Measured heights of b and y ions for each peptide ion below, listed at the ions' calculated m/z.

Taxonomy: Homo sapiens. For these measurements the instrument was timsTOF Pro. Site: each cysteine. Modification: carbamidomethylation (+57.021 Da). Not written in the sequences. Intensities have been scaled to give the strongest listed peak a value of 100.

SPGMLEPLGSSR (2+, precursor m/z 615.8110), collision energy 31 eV
[
> 242.114 34 (b3)
> 373.154 46 (b4)
> 406.204 26 (y4)
> 486.238 66 (b5)
> 519.289 48 (y5)
> 615.281 46 (b6)
> 616.341 100 (y6)
> 712.333 15 (b7)
> 745.384 62 (y7)
> 858.468 38 (y8)
> 989.508 30 (y9)
> 1046.530 30 (y10)
]

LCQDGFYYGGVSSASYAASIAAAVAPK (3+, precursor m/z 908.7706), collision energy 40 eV
[
> 485.290 81 (y11²⁺)
> 517.208 56 (b4)
> 556.345 30 (y6)
> 627.382 100 (y7)
> 721.297 29 (b6)
> 827.499 41 (y9)
> 884.361 6 (b7)
> 898.536 21 (y10)
> 969.573 44 (y11)
> 1002.507 63 (y21²⁺)
> 1047.424 21 (b8)
> 1161.467 26 (b10)
> 1260.535 32 (b11)
]